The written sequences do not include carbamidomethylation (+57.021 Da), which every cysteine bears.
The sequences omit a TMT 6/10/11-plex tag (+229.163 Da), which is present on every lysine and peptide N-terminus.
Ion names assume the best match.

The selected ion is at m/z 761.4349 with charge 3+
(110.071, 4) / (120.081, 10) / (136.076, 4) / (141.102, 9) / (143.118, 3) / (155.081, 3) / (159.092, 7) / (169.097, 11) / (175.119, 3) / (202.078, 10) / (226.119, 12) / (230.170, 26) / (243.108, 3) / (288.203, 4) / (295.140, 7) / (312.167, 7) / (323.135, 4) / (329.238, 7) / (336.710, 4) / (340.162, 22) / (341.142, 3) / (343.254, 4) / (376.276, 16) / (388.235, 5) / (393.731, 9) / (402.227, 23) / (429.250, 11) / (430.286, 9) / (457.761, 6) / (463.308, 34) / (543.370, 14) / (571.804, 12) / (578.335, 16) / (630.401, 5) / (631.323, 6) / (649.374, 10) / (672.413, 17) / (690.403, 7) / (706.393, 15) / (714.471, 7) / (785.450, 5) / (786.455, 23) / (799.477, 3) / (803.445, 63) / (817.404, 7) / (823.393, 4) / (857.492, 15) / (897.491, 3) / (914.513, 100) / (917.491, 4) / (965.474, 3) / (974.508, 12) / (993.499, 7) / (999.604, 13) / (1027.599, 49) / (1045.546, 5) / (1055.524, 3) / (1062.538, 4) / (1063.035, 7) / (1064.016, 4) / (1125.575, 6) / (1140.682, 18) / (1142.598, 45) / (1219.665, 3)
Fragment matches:
- 376.276: y1 +K
- 463.308: y2 +S
- 578.335: y3 +D
- 649.374: y4 +A
- 706.393: y5 +G
- 803.445: y6 +P
- 402.227: y6++
- 917.491: y7 +N
- 974.508: y8 +G
- 1045.546: y9 +A
- 1142.598: y10 +P
- 571.804: y10++
- 329.238: b1 +V
- 430.286: b2 +T
- 543.370: b3 +I
- 672.413: b4 +E
- 786.455: b5 +N
- 857.492: b6 +A
- 914.513: b7 +G
- 1027.599: b8 +I
- 1140.682: b9 +I
- 1125.575: y10-NH3
- 897.491: b7-NH3
- 999.604: a8
- 141.102: internal-PA-CO
- 155.081: internal-PG
- 169.097: internal-PA
- 226.119: internal-PAG
- 243.108: internal-NAG
- 340.162: internal-PAGN
- 230.170: tag ion
Best hit: VTIENAGIIPAGNPGADSK
ID confidence: probable
Other candidates: none close
Mods: only the fixed ones; Calculated mass: 2281.2684 Da; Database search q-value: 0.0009; Order not fixed by the main ion series: none

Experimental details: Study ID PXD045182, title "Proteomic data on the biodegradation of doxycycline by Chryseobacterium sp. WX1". The sample was taken from Chryseobacterium sp. P567. Proteins were cut into peptides with trypsin. These are HCD spectra acquired on Orbitrap Exploris 480.